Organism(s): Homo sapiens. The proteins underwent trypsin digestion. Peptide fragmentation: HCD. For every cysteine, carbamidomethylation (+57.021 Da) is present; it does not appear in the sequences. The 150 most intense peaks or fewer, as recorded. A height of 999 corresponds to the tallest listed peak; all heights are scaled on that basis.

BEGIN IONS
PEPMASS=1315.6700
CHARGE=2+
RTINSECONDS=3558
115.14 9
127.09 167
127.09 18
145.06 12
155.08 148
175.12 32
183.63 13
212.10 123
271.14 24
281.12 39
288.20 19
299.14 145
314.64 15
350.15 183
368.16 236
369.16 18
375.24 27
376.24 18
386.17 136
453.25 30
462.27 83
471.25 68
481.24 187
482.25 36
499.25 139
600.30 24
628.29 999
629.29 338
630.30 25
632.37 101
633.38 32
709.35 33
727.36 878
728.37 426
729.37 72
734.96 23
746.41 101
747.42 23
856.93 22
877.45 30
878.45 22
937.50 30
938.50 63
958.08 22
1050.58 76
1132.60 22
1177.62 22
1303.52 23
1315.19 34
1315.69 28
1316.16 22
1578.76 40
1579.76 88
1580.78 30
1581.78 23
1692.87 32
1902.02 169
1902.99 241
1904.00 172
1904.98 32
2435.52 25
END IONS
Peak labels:
y1	175.12
y2	288.20
y3	375.24
y4	462.27
y6	632.37
y6 isotope	633.38
y7	746.41
y8	877.45
y8 isotope	878.45
y15	1578.76
y18	1902.02
Proposed peptides: {"[Acetyl]-GGGSSLEVPIISSGGNWLMNGLSSLR": "90%"}
Mods: acetylation on the N-terminus
Precursor mass error: +3.2 ppm
Intensity explained: 10%